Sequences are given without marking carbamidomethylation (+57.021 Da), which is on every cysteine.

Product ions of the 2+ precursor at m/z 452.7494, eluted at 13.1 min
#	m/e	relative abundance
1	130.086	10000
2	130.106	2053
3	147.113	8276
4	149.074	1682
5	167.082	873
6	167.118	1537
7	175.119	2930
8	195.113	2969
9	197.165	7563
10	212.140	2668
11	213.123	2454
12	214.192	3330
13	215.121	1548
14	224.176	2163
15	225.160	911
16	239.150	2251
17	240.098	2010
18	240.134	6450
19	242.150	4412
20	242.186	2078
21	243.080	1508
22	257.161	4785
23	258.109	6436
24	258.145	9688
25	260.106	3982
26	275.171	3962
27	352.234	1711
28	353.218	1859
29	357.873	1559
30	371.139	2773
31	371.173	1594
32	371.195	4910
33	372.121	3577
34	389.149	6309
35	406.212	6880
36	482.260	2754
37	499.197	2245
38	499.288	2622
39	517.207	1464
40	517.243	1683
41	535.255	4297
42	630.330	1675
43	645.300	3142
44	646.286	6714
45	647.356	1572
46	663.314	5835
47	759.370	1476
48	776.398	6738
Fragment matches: y_1 147.113, y_2 275.171, y_3 406.212, y_4 535.255, y_5 663.314, y_6 776.398, b_2 242.186, b_4 499.288, b_5 630.330, y_1-NH3 130.086, y_2-H2O 257.161, y_2-NH3 258.145, y_4-H2O 517.243, y_5-H2O 645.300, y_5-NH3 646.286, y_6-NH3 759.370, b_2-H2O 224.176, b_2-NH3 225.160, b_3-H2O 352.234, b_3-NH3 353.218, b_4-NH3 482.260, a_2 214.192, internal QE-H2O 240.098, internal IQ 242.150, internal QE 258.109, internal MQ 260.106, internal QEM-H2O 371.139, internal IQE 371.195, internal QEM 389.149, internal QEMQ 517.207
Proposed sequence: KIQEMQK [0.99]
Formula: C38H69N11O12S; Precursor error: -0.6 ppm; Intensity explained: 73%; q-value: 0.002; Protein's organism: Equus caballus; Order taken from the database: none

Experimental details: In terms of species, the sample is from Equus caballus. Sample details: material: synovial fluid; health: osteoarthritis; extract: ProteoMiner low-abundance protein enrichment, on-bead tryptic digest. Protease for the digest: trypsin. MS used: Q Exactive.